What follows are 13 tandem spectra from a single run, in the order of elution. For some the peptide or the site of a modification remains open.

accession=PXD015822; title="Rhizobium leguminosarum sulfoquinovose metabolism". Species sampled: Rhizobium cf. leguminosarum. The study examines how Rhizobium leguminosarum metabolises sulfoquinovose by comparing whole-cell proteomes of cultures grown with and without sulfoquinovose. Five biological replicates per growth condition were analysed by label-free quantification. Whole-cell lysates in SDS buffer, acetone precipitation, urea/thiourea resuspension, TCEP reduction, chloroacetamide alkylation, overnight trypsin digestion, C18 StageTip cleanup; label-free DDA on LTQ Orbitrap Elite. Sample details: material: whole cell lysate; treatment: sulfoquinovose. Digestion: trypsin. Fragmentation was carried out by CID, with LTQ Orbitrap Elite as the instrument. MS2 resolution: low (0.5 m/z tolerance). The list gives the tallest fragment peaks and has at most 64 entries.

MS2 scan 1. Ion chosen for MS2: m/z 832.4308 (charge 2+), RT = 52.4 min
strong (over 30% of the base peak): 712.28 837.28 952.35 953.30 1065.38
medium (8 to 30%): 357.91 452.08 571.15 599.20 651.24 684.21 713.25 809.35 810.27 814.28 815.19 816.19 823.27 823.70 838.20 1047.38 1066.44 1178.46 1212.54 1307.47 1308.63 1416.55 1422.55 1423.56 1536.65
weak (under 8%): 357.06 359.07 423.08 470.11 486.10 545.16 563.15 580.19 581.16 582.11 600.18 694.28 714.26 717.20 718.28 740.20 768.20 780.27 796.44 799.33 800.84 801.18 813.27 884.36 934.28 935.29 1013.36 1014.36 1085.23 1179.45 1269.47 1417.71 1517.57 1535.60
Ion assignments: 452.08 = y4 | 580.19 = y5 | 651.24 = y6 | 780.27 = y7 | 837.28 = y8 | 952.35 = y9 | 1065.38 = y10 | 1178.46 = y11 | 1307.47 = y12 | 1422.55 = y13 | 1535.60 = y14 | 768.20 = y14^2 | 357.06 = b3 | 486.10 = b4 | 599.20 = b5 | 712.28 = b6 | 884.36 = b8 | 1013.36 = b9 | 1212.54 = b11 | 1269.47 = b12 | 1416.55 = b13 | 563.15 = y5-NH3 | 934.28 = y9-H2O | 1047.38 = y10-H2O | 581.16 = b5-H2O | 694.28 = b6-H2O | 809.35 = b7-H2O | 571.15 = a5 | 684.21 = a6 | 799.33 = a7 | 823.27 = precursor-H2O^2 | 600.18 = b5 isotope | 713.25 = b6 isotope | 838.20 = y8 isotope | 953.30 = y9 isotope | 1179.45 = y11 isotope | 1308.63 = y12 isotope | 1417.71 = b13 isotope | 1423.56 = y13 isotope
Candidate peptides: {"KLDEILN[Deamidated]GEAQGFTK": "almost certain"}
Bond coverage: 13 of 14

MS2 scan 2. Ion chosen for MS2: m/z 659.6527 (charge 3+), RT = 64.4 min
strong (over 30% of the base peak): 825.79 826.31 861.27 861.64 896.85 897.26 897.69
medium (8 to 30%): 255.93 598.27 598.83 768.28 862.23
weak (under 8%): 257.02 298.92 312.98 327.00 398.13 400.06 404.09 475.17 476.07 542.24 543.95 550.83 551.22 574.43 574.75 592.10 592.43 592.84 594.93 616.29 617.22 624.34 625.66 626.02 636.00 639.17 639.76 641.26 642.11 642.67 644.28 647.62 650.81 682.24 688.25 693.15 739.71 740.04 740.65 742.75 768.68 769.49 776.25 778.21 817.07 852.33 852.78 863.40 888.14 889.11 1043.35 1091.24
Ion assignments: 626.02 = y11^2 | 740.04 = y13^2 | 768.28 = y14^2 | 825.79 = y15^2 | 861.64 = y16^2 | 897.26 = y17^2 | 598.27 = y17^3 | 255.93 = b3
Candidate peptides: {"ALAAN[Deamidated]GDIYVNDAFSAAHR": "highly likely"}
Bond coverage: 6 of 18

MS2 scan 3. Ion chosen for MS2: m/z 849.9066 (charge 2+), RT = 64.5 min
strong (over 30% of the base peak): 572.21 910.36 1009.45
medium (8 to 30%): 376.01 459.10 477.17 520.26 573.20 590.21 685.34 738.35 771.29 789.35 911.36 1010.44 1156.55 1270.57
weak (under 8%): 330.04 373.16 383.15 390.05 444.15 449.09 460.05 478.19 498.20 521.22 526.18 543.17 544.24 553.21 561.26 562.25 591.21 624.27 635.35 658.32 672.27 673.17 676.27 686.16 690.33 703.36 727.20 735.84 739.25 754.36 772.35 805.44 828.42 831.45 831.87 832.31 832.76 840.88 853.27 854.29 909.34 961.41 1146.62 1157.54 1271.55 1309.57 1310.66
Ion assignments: 390.05 = y4 | 553.21 = y5 | 624.27 = y6 | 738.35 = y7 | 853.27 = y8 | 910.36 = y9 | 1009.45 = y10 | 1156.55 = y11 | 1270.57 = y12 | 735.84 = y14^2 | 543.17 = b5 | 690.33 = b6 | 789.35 = b7 | 961.41 = b9 | 1146.62 = b11 | 1309.57 = b12 | 373.16 = y4-NH3 | 526.18 = b5-NH3 | 672.27 = b6-H2O | 771.29 = b7-H2O | 828.42 = b8-H2O | 840.88 = precursor-H2O^2 | 673.17 = b6-H2O isotope | 739.25 = y7 isotope | 854.29 = y8 isotope | 911.36 = y9 isotope | 1010.44 = y10 isotope | 1157.54 = y11 isotope | 1271.55 = y12 isotope | 1310.66 = b12 isotope
Candidate peptides: {"IDSINFVGN[Deamidated]NAYSAGR": "highly likely", "IDSINFVGNN[Deamidated]AYSAGR": "less likely"}
The doubt is over which residue is modified.
Bond coverage: 10 of 15

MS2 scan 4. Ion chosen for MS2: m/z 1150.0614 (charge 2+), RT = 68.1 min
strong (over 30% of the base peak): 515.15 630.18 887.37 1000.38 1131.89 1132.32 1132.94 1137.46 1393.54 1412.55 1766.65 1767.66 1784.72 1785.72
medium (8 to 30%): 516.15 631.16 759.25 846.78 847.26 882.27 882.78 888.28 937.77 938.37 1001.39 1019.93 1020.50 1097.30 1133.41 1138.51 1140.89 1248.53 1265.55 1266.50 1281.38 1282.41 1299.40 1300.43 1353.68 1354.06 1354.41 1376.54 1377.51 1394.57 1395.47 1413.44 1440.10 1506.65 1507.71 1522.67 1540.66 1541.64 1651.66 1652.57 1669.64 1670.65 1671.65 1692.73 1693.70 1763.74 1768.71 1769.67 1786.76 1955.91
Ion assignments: 515.15 = y5 | 630.18 = y6 | 759.25 = y7 | 887.37 = y8 | 1000.38 = y9 | 1137.46 = y10 | 1265.55 = y11 | 1393.54 = y12 | 1506.65 = y13 | 1692.73 = y15 | 846.78 = y15^2 | 1763.74 = y16 | 882.78 = y16^2 | 1019.93 = y18^2 | 1299.40 = b11 | 1412.55 = b12 | 1540.66 = b13 | 1669.64 = b14 | 1784.72 = b15 | 1248.53 = y11-NH3 | 1376.54 = y12-NH3 | 1281.38 = b11-H2O | 1282.41 = b11-NH3 | 1522.67 = b13-H2O | 1651.66 = b14-H2O | 1652.57 = b14-NH3 | 1766.65 = b15-H2O | 1140.89 = precursor-H2O^2 | 516.15 = y5 isotope | 631.16 = y6 isotope | 1001.39 = y9 isotope | 1138.51 = y10 isotope | 1266.50 = y11 isotope | 1300.43 = b11 isotope | 1377.51 = y12-NH3 isotope | 1413.44 = b12 isotope | 1507.71 = y13 isotope | 1541.64 = b13 isotope | 1670.65 = b14 isotope | 1693.70 = y15 isotope | 1767.66 = b15-H2O isotope | 1785.72 = b15 isotope
Candidate peptides: {"EMFQAGELQQHLQEN[Deamidated]GIAVR": "highly likely"}
Bond coverage: 12 of 19

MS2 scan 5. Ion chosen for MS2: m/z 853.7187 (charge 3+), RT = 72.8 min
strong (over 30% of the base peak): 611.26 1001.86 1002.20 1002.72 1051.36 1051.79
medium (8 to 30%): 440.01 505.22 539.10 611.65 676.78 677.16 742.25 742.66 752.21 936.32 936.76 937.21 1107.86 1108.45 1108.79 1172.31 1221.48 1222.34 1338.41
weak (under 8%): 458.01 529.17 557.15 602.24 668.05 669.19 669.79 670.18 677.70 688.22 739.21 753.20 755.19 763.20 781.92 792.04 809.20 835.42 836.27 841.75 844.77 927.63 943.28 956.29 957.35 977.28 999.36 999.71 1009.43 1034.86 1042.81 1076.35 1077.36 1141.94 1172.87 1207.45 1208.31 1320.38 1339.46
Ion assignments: 752.21 = y7 | 1009.43 = y10 | 505.22 = y10^2 | 1221.48 = y12 | 611.26 = y12^2 | 676.78 = y13^2 | 742.25 = y14^2 | 792.04 = y15^2 | 936.32 = y17^2 | 1001.86 = y18^2 | 1051.79 = y19^2 | 1108.45 = y20^2 | 1172.31 = y22^2 | 458.01 = b5 | 557.15 = b6 | 688.22 = b7 | 977.28 = b9 | 1076.35 = b10 | 1207.45 = b11 | 1338.41 = b12 | 669.79 = b12^2 | 836.27 = y8-NH3 | 440.01 = b5-H2O | 539.10 = b6-H2O | 753.20 = y7 isotope | 1208.31 = b11 isotope | 1222.34 = y12 isotope | 1339.46 = b12 isotope
Candidate peptides: {"TN[Deamidated]GALVMC[Carbamidomethyl]EVMMPDGVTPHASNAR": "more likely than not"}

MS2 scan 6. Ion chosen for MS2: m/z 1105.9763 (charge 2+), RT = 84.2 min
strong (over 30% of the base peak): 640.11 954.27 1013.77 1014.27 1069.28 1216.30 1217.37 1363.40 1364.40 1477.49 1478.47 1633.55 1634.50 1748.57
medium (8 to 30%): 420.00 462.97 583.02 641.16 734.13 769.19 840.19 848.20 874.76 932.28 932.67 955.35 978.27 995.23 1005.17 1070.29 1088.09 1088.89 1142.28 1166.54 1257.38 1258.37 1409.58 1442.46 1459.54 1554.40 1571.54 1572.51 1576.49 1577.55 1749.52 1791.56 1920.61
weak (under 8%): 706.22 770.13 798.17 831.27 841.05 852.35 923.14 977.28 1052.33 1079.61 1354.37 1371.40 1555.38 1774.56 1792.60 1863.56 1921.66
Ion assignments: 420.00 = y4 | 583.02 = y5 | 640.11 = y6 | 769.19 = y7 | 840.19 = y8 | 954.27 = y9 | 1069.28 = y10 | 1216.30 = y11 | 1363.40 = y12 | 1477.49 = y13 | 1576.49 = y14 | 1633.55 = y15 | 1748.57 = y16 | 874.76 = y16^2 | 1863.56 = y17 | 932.28 = y17^2 | 1013.77 = y18^2 | 462.97 = b4 | 734.13 = b7 | 848.20 = b8 | 995.23 = b9 | 1142.28 = b10 | 1257.38 = b11 | 1371.40 = b12 | 1442.46 = b13 | 1571.54 = b14 | 1791.56 = b16 | 1920.61 = b17 | 1052.33 = y10-NH3 | 1459.54 = y13-H2O | 923.14 = y17-H2O^2 | 831.27 = b8-NH3 | 977.28 = b9-H2O | 978.27 = b9-NH3 | 1354.37 = b12-NH3 | 1554.40 = b14-NH3 | 1774.56 = b16-NH3 | 706.22 = a7 | 641.16 = y6 isotope | 770.13 = y7 isotope | 841.05 = y8 isotope | 955.35 = y9 isotope | 1070.29 = y10 isotope | 1217.37 = y11 isotope | 1258.37 = b11 isotope | 1364.40 = y12 isotope | 1478.47 = y13 isotope | 1555.38 = b14-NH3 isotope | 1572.51 = b14 isotope | 1577.55 = y14 isotope | 1634.50 = y15 isotope | 1749.52 = y16 isotope | 1792.60 = b16 isotope | 1921.66 = b17 isotope
Candidate peptides: {"LAYDN[Deamidated]GVNFFDNAEGYESGK": "highly likely"}
Bond coverage: 16 of 19

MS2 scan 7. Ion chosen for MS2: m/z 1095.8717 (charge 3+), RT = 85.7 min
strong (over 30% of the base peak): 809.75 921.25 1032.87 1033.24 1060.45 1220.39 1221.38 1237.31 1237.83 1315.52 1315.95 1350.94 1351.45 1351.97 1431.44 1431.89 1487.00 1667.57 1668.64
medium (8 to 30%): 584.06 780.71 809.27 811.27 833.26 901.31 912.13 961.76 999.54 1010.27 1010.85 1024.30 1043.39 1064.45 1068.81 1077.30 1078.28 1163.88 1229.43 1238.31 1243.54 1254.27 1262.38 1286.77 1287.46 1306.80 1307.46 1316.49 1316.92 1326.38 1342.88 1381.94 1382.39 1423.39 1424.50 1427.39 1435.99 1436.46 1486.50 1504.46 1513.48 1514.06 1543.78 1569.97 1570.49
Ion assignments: 921.25 = y8 | 1220.39 = y11 | 809.27 = y15^2 | 999.54 = y18^2 | 1163.88 = y21^2 | 1237.83 = y22^2 | 1286.77 = y23^2 | 1315.95 = y24^2 | 1350.94 = y25^2 | 1436.46 = y27^2 | 1487.00 = y28^2 | 584.06 = b7 | 811.27 = b10 | 1287.46 = b14 | 1667.57 = b17 | 1033.24 = b21^2 | 1381.94 = b28^2 | 1431.89 = b29^2 | 1569.97 = b31^2 | 1221.38 = y11 isotope | 1668.64 = b17 isotope
Candidate peptides: {"AAVATGIAGVFVETHQDPDNAPSDGPNMVYLK via the M+1 peak": "almost certain"}
Bond coverage: 14 of 31

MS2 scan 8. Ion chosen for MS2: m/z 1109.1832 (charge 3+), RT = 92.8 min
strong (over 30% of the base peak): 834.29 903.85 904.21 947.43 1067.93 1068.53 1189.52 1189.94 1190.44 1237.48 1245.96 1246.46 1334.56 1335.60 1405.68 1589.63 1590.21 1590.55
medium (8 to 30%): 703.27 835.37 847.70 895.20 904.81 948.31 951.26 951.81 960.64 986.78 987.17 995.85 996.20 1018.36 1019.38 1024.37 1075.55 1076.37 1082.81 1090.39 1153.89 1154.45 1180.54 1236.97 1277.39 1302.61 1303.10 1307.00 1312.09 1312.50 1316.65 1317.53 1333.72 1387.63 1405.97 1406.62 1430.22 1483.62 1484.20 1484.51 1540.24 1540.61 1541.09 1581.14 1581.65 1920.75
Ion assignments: 703.27 = y6 | 834.29 = y7 | 947.43 = y8 | 1018.36 = y9 | 1075.55 = y10 | 1334.56 = y13 | 1405.68 = y14 | 847.70 = b15^2 | 904.21 = b16^2 | 960.64 = b17^2 | 996.20 = b18^2 | 1024.37 = b19^2 | 1067.93 = b20^2 | 1154.45 = b22^2 | 1189.94 = b23^2 | 1246.46 = b24^2 | 1483.62 = b28^2 | 1540.61 = b29^2 | 1590.21 = b30^2 | 1316.65 = y13-H2O | 1317.53 = y13-NH3 | 1387.63 = y14-H2O | 1333.72 = y25-H2O^2 | 1180.54 = b23-H2O^2 | 1236.97 = b24-H2O^2 | 1302.61 = b25-H2O^2 | 1277.39 = y12 or a12 | 835.37 = y7 isotope | 948.31 = y8 isotope | 1335.60 = y13 isotope
Candidate peptides: {"GYAYSVDHPDEAC[Carbamidomethyl]DLLIAGSN[Deamidated]GALMNTELVK via the M+1 peak": "highly likely"}
Bond coverage: 14 of 30

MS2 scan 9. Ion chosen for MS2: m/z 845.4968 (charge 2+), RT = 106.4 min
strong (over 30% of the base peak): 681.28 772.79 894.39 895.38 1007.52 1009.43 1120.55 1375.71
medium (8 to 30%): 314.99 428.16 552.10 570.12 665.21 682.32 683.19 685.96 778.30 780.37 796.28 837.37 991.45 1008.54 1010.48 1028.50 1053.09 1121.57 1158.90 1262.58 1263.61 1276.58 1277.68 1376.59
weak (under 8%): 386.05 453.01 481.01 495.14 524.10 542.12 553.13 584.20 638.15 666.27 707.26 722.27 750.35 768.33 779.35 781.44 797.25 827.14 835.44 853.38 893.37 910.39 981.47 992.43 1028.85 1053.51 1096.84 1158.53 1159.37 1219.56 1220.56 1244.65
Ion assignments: 314.99 = y3 | 428.16 = y4 | 584.20 = y6 | 681.28 = y7 | 780.37 = y8 | 837.37 = y9 | 894.39 = y10 | 1007.52 = y11 | 1120.55 = y12 | 1219.56 = y13 | 1276.58 = y14 | 570.12 = b7 | 683.19 = b8 | 796.28 = b9 | 853.38 = b10 | 910.39 = b11 | 1009.43 = b12 | 1262.58 = b15 | 1375.71 = b16 | 453.01 = b6-H2O | 552.10 = b7-H2O | 665.21 = b8-H2O | 778.30 = b9-H2O | 835.44 = b10-H2O | 893.37 = b11-NH3 | 991.45 = b12-H2O | 1244.65 = b15-H2O | 386.05 = a5 | 542.12 = a7 | 768.33 = a9 | 981.47 = a12 | 682.32 = y7 isotope | 781.44 = y8 isotope | 797.25 = b9 isotope | 895.38 = y10 isotope | 1008.54 = y11 isotope | 1010.48 = b12 isotope | 1121.57 = y12 isotope | 1220.56 = y13 isotope | 1263.61 = b15 isotope | 1277.68 = y14 isotope | 1376.59 = b16 isotope
Candidate peptides: {"AN[Deamidated]GGLGVLLGGVPGVLPAK": "highly likely"}
Bond coverage: 11 of 18

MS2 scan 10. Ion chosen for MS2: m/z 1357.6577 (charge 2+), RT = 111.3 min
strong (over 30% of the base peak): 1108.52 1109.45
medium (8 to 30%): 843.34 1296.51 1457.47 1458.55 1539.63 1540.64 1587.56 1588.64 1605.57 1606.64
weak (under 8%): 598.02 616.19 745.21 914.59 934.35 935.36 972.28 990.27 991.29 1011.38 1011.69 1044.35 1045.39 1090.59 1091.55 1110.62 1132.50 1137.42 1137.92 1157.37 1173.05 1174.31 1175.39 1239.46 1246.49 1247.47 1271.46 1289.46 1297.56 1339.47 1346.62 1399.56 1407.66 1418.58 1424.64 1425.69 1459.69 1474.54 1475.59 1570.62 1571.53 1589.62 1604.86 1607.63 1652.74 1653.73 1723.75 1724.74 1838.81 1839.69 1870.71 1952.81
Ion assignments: 616.19 = y6 | 843.34 = y9 | 1011.38 = y11 | 1108.52 = y12 | 1239.46 = y13 | 1296.51 = y14 | 1424.64 = y15 | 1539.63 = y16 | 1652.74 = y17 | 1723.75 = y18 | 1838.81 = y19 | 990.27 = b8 | 1174.31 = b10 | 1289.46 = b11 | 1474.54 = b13 | 1605.57 = b14 | 1870.71 = b17 | 1091.55 = y12-NH3 | 1407.66 = y15-NH3 | 598.02 = b5-NH3 | 745.21 = b6-NH3 | 972.28 = b8-H2O | 1044.35 = b9-NH3 | 1157.37 = b10-NH3 | 1271.46 = b11-H2O | 1399.56 = b12-H2O | 1457.47 = b13-NH3 | 1587.56 = b14-H2O | 1588.64 = b14-NH3 | 1109.45 = y12 isotope | 1175.39 = b10 isotope | 1297.56 = y14 isotope | 1425.69 = y15 isotope | 1458.55 = b13-NH3 isotope | 1475.59 = b13 isotope | 1540.64 = y16 isotope | 1589.62 = b14-NH3 isotope | 1606.64 = b14 isotope | 1653.73 = y17 isotope | 1724.74 = y18 isotope | 1839.69 = y19 isotope
Candidate peptides: {"QLDEEFLDAIDQGMPPAGGLGIGVDR via the M+1 peak": "highly likely"}
Bond coverage: 11 of 25

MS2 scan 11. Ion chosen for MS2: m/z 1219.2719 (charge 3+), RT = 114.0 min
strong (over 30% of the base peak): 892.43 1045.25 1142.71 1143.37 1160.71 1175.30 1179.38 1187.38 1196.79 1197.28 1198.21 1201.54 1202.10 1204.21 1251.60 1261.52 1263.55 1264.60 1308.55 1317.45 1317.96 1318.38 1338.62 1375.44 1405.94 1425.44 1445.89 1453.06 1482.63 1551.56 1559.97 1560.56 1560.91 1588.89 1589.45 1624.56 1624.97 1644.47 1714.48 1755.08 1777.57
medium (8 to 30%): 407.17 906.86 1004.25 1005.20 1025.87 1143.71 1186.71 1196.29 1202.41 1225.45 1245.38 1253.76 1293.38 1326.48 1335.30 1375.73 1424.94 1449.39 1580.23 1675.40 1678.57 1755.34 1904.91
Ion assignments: 1025.87 = b18^2 | 1196.79 = b22^2 | 1317.45 = b25^2 | 1425.44 = b27^2 | 1482.63 = b28^2 | 1560.56 = b30^2 | 1589.45 = b31^2 | 1624.97 = b32^2 | 1755.34 = b35^2 | 1004.25 = y22-H2O^2 | 1580.23 = b31-H2O^2 | 1225.45 = b23^2 or b11-NH3
Candidate peptides: {"RNDPNLSDTNDIYLVATFGTLAGALDTN[Deamidated]GVGAGGFK": "about even", "RNDPNLSDTNDIYLVATFGTLAGALDTNGVGAGGFK via the M+1 peak": "less likely", "RN[Deamidated]DPNLSDTNDIYLVATFGTLAGALDTNGVGAGGFK": "less likely", "RNDPNLSDTN[Deamidated]DIYLVATFGTLAGALDTNGVGAGGFK": "less likely"}
Either deamidation, or the instrument picked a heavier isotope.

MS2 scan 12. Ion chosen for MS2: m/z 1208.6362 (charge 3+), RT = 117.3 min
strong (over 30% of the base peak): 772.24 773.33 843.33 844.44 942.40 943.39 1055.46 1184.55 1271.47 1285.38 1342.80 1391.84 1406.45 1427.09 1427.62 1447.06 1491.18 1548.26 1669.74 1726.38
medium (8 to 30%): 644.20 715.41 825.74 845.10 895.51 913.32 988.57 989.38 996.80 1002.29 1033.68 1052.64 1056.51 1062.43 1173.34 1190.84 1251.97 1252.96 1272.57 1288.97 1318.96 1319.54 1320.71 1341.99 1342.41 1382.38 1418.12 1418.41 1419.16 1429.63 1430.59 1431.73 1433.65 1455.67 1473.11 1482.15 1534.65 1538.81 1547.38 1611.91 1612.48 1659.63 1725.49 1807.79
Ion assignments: 644.20 = y5 | 843.33 = y8 | 942.40 = y9 | 1055.46 = y10 | 1184.55 = y11 | 1271.47 = y12 | 1342.80 = y13 | 1429.63 = y14 | 1318.96 = y27^2 | 1173.34 = b12 | 1807.79 = b18 | 1285.38 = b27^2 | 1341.99 = b28^2 | 1455.67 = b31^2 | 1491.18 = b32^2 | 1547.38 = b33^2 | 1725.49 = b36^2 | 895.51 = b18-H2O^2 | 715.41 = y6 or y14^2 | 772.24 = b8 or y7 | 1062.43 = b22^2 or y22-H2O^2 | 1427.09 = b30^2 or y29^2 | 1482.15 = b32-NH3^2 or b32-H2O^2 | 844.44 = y8 isotope | 1056.51 = y10 isotope | 1272.57 = y12 isotope
Candidate peptides: {"FNAGPGDLTDGKPVIVLIN[Deamidated]GGSASASEIVAGALQDLR": "about even", "FN[Deamidated]AGPGDLTDGKPVIVLINGGSASASEIVAGALQDLR": "less likely"}
The doubt is over which residue is modified.

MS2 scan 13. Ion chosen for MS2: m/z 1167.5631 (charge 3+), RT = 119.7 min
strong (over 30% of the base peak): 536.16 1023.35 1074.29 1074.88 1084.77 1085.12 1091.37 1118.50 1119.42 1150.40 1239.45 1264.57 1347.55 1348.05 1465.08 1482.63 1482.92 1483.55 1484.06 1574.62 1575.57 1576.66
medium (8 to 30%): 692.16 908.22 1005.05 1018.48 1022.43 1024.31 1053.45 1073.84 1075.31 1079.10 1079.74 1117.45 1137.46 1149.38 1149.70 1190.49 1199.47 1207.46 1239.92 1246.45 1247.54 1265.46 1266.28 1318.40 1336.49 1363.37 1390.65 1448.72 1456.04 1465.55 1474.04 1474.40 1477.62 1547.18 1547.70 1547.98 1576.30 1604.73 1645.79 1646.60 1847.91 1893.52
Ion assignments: 536.16 = y6 | 692.16 = y8 | 908.22 = y10 | 1023.35 = y11 | 1207.46 = y13 | 1264.57 = y14 | 1448.72 = y16 | 1199.47 = b11 | 1574.62 = b14 | 1645.79 = b15 | 1118.50 = b21^2 | 1239.45 = b24^2 | 1347.55 = b26^2 | 1482.92 = b29^2 | 1547.18 = b31^2 | 1575.57 = b32^2 | 1190.49 = y13-NH3 | 1246.45 = y14-H2O | 1247.54 = y14-NH3 | 1073.84 = b20-H2O^2 | 1024.31 = y11 isotope | 1265.46 = y14 isotope
Candidate peptides: {"NDPNLSDTNDIYLVATFGTLAGALDTN[Deamidated]GVGAGGFK via the M+1 peak": "highly likely"}
Bond coverage: 13 of 34